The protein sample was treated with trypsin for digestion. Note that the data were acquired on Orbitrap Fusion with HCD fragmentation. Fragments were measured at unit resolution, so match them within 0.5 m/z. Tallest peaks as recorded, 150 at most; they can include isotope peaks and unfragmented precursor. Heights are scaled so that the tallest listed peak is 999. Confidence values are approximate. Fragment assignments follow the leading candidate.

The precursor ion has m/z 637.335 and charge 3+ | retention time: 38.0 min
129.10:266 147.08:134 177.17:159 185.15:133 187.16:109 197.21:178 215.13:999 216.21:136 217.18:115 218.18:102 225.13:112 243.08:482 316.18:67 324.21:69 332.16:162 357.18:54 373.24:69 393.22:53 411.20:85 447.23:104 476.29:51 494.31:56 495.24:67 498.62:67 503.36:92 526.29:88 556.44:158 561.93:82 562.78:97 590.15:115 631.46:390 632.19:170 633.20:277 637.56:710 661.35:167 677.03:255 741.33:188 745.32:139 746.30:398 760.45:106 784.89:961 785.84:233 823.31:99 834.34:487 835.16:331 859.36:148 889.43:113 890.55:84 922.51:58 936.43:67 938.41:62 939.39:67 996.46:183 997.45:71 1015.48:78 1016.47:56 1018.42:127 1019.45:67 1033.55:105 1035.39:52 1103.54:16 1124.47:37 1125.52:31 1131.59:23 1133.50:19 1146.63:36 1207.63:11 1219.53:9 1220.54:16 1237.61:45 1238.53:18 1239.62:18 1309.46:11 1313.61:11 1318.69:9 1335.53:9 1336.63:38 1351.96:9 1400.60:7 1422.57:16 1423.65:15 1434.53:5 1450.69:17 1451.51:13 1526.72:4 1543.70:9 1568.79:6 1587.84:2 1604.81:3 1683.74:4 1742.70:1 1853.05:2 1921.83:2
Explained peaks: 147.08 (y1); 332.16 (y3); 447.23 (y4); 633.20 (y6); 746.30 (y7); 859.36 (y8); 996.46 (y9); 498.62 (y9++); 1124.47 (y10); 562.78 (y10++); 1239.62 (y11); 677.03 (y12++); 741.33 (y13++); 1568.79 (y14); 784.89 (y14++); 834.34 (y15++); 243.08 (b2); 526.29 (b9++); 129.10 (y1-H2O); 225.13 (b2-H2O); 324.21 (b3-H2O); 411.20 (b4-H2O); 1033.55 (b9-H2O); 1146.63 (b10-H2O); 215.13 (a2); 631.46 (precursor-H2O+++); 997.45 (y9 M+1); 1125.52 (y10 M+1)
Likeliest peptide: EIVSELDKHIIGQ(+0.98)DNAK
Chance of being right: 95%
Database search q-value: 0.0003
Observed mass: 1908.983 Da